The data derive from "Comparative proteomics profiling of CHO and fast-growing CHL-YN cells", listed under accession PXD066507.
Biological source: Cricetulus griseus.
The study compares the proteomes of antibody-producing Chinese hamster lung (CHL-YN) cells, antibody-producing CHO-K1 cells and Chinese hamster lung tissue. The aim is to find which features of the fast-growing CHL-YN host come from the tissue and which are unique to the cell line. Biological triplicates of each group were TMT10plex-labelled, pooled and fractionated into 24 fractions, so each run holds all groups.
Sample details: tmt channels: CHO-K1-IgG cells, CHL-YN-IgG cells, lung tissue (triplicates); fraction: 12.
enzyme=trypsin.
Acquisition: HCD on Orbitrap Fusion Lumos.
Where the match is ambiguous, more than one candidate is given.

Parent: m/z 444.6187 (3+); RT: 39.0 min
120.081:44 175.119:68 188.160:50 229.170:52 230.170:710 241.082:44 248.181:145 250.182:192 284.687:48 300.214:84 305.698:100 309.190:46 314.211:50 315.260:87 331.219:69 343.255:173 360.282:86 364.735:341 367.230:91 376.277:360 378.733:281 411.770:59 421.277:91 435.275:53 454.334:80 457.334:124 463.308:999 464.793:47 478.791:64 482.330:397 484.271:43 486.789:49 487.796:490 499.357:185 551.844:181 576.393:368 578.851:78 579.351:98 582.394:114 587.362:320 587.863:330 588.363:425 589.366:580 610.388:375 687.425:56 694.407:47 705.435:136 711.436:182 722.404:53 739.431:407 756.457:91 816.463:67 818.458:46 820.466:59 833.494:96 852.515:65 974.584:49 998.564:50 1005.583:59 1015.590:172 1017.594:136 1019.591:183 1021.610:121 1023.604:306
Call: [+229.1629]-LRQELSK[+229.1629]
How sure: moderate
Lower-ranked matches: [+229.1629]-IRQELSK[+229.1629] (very low)
The sequence fits with Ile and with Leu.
Peak identities, taking the likeliest candidate: 376.28: y1 | 463.31: y2 | 576.39: y3 | 705.44: y4 | 833.49: y5 | 343.26: b1 | 499.36: b2 | 250.18: b2++ | 314.21: b3++ | 756.46: b4 | 378.73: b4++ | 435.28: b5++ | 478.79: b6++ | 687.43: y4-H2O | 816.46: y5-NH3 | 486.79: y6-NH3++ | 482.33: b2-NH3 | 610.39: b3-NH3 | 305.70: b3-NH3++ | 739.43: b4-NH3 | 852.52: b5-NH3 | 315.26: a1 | 230.17: cleaved tag